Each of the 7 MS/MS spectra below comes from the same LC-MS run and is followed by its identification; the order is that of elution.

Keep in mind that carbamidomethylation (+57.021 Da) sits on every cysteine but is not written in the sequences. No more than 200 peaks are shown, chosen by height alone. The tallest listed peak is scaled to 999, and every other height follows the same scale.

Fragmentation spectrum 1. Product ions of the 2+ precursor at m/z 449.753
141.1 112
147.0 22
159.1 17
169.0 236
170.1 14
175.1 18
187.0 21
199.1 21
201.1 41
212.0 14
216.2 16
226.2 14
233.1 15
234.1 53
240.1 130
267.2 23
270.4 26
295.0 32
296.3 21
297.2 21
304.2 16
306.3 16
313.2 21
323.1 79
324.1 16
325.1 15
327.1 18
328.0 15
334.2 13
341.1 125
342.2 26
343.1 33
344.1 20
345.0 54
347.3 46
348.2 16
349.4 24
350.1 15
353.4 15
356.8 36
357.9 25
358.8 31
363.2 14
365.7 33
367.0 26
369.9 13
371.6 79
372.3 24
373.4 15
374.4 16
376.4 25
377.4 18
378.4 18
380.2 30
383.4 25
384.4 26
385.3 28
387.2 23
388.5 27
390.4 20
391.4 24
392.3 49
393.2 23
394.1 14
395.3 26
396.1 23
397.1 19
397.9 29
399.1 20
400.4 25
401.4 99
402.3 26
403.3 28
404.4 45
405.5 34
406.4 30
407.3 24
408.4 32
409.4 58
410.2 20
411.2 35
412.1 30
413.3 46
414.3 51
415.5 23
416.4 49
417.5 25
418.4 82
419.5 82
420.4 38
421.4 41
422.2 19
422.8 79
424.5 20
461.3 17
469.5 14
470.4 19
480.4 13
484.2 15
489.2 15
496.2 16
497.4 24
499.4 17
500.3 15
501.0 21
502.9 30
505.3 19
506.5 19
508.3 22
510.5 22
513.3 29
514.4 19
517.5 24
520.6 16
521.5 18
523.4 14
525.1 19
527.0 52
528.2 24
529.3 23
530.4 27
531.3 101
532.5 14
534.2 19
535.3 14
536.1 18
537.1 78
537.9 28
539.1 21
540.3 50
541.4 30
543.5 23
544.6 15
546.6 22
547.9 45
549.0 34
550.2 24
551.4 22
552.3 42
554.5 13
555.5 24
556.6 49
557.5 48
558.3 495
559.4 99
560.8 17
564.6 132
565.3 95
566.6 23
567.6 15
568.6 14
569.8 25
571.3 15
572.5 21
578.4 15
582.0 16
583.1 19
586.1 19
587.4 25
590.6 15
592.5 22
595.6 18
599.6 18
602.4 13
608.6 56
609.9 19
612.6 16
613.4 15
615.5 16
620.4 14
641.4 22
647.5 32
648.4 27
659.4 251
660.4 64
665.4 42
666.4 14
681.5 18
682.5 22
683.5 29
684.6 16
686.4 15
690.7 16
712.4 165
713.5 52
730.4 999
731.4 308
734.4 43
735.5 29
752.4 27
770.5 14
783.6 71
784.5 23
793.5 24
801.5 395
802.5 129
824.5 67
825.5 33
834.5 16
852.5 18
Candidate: PAATPNLSK
Assignment confidence: 0.90
Intensity explained: 45%
Peak annotations: 234.1 y2; 347.3 y3; 558.3 y5; 659.4 y6; 730.4 y7; 801.5 y8; 401.4 y8++; 169.0 b2; 240.1 b3; 341.1 b4; 552.3 b6; 665.4 b7; 752.4 b8; 540.3 y5-H2O; 712.4 y7-H2O; 734.4 b8-H2O; 141.1 a2; 559.4 y5 isotope; 660.4 y6 isotope; 666.4 b7 isotope; 713.5 y7-H2O isotope; 731.4 y7 isotope; 802.5 y8 isotope

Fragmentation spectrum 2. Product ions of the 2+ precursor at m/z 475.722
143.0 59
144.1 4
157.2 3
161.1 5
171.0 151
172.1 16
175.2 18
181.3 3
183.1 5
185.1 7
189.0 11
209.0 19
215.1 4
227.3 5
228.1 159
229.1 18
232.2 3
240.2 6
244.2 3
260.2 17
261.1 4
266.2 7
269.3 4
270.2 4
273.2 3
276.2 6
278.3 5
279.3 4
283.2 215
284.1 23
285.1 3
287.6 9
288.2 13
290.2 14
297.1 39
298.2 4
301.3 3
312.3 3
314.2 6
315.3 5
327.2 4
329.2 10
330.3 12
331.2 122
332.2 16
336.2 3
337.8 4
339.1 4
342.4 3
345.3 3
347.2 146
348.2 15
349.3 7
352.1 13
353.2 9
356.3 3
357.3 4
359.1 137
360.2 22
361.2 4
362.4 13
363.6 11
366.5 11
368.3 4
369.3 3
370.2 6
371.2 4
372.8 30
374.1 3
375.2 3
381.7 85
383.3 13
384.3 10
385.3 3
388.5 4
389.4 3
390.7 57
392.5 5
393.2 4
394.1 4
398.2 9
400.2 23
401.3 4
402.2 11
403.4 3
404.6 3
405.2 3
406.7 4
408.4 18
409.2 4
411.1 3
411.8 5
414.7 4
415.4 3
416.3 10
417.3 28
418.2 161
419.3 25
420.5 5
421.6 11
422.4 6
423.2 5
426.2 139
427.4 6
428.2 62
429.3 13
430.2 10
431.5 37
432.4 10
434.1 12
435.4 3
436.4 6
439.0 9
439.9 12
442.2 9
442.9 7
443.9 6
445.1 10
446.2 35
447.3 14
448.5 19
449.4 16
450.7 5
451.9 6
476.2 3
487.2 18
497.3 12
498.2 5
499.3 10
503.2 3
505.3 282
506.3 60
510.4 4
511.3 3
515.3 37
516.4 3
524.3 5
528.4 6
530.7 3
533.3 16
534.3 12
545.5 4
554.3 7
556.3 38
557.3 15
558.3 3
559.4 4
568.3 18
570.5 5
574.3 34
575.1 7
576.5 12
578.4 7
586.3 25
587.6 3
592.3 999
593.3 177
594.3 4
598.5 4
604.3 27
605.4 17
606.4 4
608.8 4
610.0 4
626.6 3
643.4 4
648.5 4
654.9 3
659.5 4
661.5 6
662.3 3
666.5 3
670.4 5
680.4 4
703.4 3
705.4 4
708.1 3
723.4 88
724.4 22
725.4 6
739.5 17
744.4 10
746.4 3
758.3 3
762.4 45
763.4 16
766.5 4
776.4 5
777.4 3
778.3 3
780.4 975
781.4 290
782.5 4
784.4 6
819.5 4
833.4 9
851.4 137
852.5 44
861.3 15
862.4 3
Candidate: (+42.01)-MSANSKDR
Assignment confidence: 0.90
Intensity explained: 14%
From protein: LSM1-LSM7 complex subunit LSM1 (LSM1, P47017)
Peak annotations: 418.2 y3; 505.3 y4; 446.2 b4; 331.2 b6++; 400.2 y3-H2O; 428.2 b4-H2O; 515.3 b5-H2O; 401.3 y3-H2O isotope; 419.3 y3 isotope; 429.3 b4-H2O isotope; 447.3 b4 isotope; 506.3 y4 isotope; 516.4 b5-H2O isotope

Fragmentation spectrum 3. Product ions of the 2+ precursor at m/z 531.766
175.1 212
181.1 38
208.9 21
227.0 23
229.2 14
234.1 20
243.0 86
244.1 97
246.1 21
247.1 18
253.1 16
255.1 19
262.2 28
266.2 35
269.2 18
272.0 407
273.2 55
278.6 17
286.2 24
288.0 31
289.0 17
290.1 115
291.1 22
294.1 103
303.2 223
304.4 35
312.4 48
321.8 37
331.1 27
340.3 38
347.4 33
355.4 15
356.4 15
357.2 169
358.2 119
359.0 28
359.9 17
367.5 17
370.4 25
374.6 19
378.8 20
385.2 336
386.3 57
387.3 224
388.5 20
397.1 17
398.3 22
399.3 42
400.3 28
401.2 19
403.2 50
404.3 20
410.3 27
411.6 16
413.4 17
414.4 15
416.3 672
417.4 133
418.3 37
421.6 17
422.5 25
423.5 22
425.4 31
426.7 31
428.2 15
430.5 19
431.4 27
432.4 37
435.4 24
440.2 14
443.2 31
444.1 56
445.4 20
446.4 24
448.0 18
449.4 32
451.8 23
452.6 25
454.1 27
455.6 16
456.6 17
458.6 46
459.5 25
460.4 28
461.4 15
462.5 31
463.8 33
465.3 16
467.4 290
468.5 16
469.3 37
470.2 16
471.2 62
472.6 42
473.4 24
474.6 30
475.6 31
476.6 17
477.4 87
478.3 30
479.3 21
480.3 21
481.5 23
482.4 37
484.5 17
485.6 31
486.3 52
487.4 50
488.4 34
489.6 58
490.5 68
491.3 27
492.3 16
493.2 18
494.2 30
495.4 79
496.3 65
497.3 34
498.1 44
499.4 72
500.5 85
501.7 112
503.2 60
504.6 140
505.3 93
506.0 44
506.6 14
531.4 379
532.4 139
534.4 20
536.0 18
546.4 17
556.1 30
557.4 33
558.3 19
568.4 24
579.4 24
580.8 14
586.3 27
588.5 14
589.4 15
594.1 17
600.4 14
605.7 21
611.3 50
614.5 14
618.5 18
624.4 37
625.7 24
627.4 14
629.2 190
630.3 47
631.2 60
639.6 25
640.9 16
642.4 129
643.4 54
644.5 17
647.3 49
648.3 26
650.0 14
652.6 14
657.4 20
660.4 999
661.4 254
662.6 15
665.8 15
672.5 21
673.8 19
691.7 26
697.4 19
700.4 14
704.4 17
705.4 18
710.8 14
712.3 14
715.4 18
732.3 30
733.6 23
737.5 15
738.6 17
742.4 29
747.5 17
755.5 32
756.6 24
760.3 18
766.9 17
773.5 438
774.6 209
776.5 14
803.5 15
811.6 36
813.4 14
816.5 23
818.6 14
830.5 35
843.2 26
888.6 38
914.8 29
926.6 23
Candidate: ECIEDIKR
Assignment confidence: 0.99
Intensity explained: 46%
From protein: Phospholipid-transporting ATPase DRS2 (DRS2, P39524)
Peak annotations: 175.1 y1; 303.2 y2; 416.3 y3; 660.4 y5; 773.5 y6; 387.3 y6++; 467.4 y7++; 290.1 b2; 403.2 b3; 647.3 b5; 399.3 y3-NH3; 642.4 y5-H2O; 755.5 y6-H2O; 272.0 b2-H2O; 385.2 b3-H2O; 629.2 b5-H2O; 386.3 b3-H2O isotope; 417.4 y3 isotope; 630.3 b5-H2O isotope; 648.3 b5 isotope; 661.4 y5 isotope; 774.6 y6 isotope

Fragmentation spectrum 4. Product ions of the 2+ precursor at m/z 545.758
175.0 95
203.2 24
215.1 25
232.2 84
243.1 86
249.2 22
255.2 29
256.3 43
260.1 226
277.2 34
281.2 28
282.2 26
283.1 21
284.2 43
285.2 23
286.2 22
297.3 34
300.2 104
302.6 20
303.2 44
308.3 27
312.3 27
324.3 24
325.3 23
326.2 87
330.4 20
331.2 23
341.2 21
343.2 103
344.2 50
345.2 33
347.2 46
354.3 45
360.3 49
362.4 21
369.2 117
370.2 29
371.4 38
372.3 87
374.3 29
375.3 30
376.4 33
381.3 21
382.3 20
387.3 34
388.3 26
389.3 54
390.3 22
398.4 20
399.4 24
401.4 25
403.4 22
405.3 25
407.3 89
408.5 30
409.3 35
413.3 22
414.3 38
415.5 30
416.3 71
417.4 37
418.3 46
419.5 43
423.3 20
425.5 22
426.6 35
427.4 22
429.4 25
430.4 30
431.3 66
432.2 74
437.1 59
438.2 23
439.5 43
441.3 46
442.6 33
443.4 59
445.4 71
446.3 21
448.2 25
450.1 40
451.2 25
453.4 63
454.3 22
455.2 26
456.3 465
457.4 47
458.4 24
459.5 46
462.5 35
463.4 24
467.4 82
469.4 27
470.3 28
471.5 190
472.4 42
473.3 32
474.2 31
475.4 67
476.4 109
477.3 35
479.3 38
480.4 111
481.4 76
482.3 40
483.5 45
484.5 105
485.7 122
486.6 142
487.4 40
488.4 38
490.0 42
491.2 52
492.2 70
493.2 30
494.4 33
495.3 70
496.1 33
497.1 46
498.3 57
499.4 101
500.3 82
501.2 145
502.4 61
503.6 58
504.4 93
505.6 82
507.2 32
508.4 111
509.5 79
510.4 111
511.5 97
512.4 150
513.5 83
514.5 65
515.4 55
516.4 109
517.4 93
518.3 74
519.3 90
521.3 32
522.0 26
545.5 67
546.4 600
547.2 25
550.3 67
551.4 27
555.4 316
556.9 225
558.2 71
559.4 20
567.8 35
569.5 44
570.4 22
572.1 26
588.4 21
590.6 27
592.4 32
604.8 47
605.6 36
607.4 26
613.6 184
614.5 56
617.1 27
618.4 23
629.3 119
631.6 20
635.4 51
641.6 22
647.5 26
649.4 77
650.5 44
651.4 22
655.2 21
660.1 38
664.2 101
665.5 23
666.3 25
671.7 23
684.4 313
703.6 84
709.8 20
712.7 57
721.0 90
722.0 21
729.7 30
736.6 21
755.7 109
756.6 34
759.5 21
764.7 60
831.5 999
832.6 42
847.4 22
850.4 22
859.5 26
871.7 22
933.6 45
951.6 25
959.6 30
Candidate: MQFEVSHGR
Assignment confidence: 0.99
Intensity explained: 25%
From protein: Rho-GTPase-activating protein RGD2 (RGD2, P43556)
Peak annotations: 175.0 y1; 232.2 y2; 369.2 y3; 456.3 y4; 555.4 y5; 684.4 y6; 831.5 y7; 480.4 y8++; 260.1 b2; 407.3 b3; 243.1 b2-NH3; 519.3 b4-NH3; 370.2 y3 isotope; 457.4 y4 isotope; 832.6 y7 isotope

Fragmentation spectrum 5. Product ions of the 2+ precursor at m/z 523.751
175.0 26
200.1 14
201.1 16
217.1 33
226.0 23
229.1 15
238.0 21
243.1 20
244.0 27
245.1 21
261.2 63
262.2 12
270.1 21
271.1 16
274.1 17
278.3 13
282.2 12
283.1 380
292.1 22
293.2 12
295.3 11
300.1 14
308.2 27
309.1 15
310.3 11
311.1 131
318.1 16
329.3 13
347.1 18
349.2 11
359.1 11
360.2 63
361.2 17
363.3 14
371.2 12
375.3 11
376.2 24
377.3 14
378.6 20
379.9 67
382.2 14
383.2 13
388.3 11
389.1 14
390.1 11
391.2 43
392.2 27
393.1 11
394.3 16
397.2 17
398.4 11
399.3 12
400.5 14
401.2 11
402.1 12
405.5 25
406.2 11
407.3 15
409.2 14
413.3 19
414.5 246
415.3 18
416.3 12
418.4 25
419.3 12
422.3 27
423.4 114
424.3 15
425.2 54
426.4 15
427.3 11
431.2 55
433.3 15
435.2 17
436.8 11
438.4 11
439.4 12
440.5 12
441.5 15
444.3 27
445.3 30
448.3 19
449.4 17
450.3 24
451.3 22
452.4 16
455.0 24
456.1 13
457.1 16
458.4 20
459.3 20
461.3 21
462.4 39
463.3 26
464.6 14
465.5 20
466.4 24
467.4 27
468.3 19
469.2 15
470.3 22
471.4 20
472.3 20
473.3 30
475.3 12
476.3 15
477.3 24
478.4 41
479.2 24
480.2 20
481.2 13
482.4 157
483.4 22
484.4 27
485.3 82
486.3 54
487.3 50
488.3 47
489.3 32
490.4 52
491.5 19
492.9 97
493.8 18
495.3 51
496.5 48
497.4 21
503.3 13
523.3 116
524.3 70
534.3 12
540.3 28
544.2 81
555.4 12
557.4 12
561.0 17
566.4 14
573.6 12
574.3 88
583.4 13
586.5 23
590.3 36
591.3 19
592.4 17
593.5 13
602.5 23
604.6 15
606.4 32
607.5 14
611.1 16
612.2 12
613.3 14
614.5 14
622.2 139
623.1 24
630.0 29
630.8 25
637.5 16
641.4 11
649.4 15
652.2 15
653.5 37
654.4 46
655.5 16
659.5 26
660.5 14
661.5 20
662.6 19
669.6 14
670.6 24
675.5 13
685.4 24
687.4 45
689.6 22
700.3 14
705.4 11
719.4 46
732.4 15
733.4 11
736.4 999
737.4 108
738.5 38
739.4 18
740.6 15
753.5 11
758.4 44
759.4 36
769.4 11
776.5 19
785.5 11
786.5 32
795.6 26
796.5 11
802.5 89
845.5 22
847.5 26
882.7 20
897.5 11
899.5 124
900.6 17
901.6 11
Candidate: FYNDFVNK
Assignment confidence: 0.99
Intensity explained: 31%
From protein: Rho-GTPase-activating protein RGD3 (RGD3, P38870)
Peak annotations: 261.2 y2; 622.2 y5; 736.4 y6; 899.5 y7; 311.1 b2; 425.2 b3; 540.3 b4; 687.4 b5; 719.4 y6-NH3; 283.1 a2; 623.1 y5 isotope; 737.4 y6 isotope; 900.6 y7 isotope

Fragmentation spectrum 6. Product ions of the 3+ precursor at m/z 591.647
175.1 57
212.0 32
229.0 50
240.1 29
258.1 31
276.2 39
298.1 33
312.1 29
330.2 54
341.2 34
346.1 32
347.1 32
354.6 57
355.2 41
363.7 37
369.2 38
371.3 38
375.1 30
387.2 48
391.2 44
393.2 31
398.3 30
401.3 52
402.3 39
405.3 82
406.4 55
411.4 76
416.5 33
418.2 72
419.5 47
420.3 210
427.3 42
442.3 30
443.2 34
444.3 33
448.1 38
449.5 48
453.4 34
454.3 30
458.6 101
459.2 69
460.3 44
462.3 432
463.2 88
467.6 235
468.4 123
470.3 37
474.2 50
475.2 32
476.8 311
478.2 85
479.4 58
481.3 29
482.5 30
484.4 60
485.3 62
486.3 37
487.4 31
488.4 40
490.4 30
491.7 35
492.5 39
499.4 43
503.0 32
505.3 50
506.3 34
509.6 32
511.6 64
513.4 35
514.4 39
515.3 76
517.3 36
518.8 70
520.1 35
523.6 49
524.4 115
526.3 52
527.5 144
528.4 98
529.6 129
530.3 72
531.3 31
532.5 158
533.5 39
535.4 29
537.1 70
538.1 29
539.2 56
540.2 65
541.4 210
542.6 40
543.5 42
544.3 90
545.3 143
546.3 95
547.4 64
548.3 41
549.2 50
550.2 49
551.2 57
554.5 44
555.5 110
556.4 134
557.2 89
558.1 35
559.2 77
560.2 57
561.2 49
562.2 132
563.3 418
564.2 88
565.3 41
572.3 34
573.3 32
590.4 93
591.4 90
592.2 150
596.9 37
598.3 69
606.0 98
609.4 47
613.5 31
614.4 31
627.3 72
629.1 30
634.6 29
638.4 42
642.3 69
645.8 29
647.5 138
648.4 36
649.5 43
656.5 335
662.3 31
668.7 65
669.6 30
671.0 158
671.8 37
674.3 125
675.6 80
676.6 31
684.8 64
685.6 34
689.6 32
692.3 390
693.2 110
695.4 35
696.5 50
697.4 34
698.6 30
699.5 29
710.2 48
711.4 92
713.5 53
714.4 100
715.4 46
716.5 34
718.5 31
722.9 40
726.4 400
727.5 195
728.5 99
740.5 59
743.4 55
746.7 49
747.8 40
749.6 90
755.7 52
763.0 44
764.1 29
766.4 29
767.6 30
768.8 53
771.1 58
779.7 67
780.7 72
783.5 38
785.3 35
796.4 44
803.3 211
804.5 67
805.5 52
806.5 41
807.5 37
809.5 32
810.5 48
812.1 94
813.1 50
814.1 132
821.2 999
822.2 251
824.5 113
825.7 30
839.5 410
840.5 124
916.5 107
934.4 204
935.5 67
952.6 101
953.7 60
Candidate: KPNSVTVLLEETGEEK
Assignment confidence: 0.99
Intensity explained: 41%
From protein: Phospholipid-transporting ATPase DRS2 (DRS2, P39524)
Peak annotations: 405.3 y3; 462.3 y4; 563.3 y5; 692.3 y6; 821.2 y7; 934.4 y8; 524.4 y9++; 526.3 b5; 627.3 b6; 726.4 b7; 839.5 b8; 420.3 b8++; 952.6 b9; 476.8 b9++; 541.4 b10++; 606.0 b11++; 656.5 b12++; 749.6 b14++; 803.3 y7-H2O; 647.5 b12-H2O++; 674.3 y6-H2O or y12++; 814.1 b15++ or y15-H2O++; 463.2 y4 isotope; 564.2 y5 isotope; 693.2 y6 isotope; 727.5 b7 isotope; 804.5 y7-H2O isotope; 822.2 y7 isotope; 840.5 b8 isotope; 953.7 b9 isotope

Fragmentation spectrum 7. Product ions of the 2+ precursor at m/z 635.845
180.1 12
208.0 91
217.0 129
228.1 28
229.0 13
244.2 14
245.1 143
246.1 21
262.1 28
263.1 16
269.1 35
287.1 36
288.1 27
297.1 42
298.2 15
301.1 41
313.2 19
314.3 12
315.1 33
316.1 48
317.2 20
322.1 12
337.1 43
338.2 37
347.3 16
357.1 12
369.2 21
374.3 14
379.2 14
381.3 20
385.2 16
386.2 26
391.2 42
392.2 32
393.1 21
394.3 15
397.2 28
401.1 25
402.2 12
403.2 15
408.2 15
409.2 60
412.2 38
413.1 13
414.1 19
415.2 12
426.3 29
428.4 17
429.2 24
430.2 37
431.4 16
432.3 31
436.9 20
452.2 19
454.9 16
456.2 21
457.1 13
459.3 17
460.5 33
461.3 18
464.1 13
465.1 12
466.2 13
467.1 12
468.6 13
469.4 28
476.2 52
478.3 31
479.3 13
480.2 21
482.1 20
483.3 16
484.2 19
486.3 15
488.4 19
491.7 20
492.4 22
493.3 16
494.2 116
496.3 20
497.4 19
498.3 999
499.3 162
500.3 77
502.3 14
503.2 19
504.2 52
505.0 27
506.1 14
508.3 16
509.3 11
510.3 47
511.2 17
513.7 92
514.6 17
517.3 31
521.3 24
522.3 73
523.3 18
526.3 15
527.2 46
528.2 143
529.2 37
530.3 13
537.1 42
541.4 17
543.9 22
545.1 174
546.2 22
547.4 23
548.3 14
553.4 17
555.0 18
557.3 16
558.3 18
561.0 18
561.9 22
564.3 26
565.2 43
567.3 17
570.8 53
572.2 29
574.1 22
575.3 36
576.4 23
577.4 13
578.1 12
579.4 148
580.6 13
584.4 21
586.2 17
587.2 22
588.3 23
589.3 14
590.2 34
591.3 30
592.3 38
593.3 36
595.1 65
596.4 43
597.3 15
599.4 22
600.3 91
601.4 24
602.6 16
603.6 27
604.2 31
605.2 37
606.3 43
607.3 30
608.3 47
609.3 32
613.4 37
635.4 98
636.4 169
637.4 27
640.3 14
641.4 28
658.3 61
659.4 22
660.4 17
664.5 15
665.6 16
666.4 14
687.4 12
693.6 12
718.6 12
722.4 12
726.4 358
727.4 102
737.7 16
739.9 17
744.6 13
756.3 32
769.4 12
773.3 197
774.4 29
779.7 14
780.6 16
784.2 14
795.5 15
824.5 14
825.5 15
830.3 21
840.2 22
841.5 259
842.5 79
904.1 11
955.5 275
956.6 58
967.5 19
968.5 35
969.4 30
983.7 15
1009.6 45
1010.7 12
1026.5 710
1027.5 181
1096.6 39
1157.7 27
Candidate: IMANDIDPLLR
Assignment confidence: 0.99
Intensity explained: 52%
From protein: Protein EMP46 (EMP46, Q12396)
Peak annotations: 498.3 y4; 613.4 y5; 726.4 y6; 841.5 y7; 955.5 y8; 1026.5 y9; 513.7 y9++; 579.4 y10++; 245.1 b2; 316.1 b3; 430.2 b4; 545.1 b5; 658.3 b6; 773.3 b7; 1096.6 b10; 412.2 b4-H2O; 527.2 b5-H2O; 528.2 b5-NH3; 641.4 b6-NH3; 756.3 b7-NH3; 217.0 a2; 413.1 b4-H2O isotope; 499.3 y4 isotope; 529.2 b5-NH3 isotope; 546.2 b5 isotope; 659.4 b6 isotope; 727.4 y6 isotope; 774.4 b7 isotope; 842.5 y7 isotope; 956.6 y8 isotope; 1027.5 y9 isotope

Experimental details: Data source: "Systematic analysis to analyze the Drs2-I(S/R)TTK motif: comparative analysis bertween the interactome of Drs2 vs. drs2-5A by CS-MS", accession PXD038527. Sample: Saccharomyces cerevisiae. The study examines which proteins bind the ISTTK motif in the N-terminal tail of the yeast flippase Drs2. GFP pull-downs after in vivo DSSO crosslinking compare the interactome of Drs2-GFP with that of the drs2-5A-GFP mutant (ISTTK replaced by AAAAA). Sample conditions: material: cells; treatment: DSSO crosslinking 2.5 mM; extract: GFP-Trap pull-down. Proteins were digested with trypsin. Spectra were acquired by CID fragmentation; the instrument was LTQ Orbitrap Velos. Fragment m/z values are accurate only to about 0.5.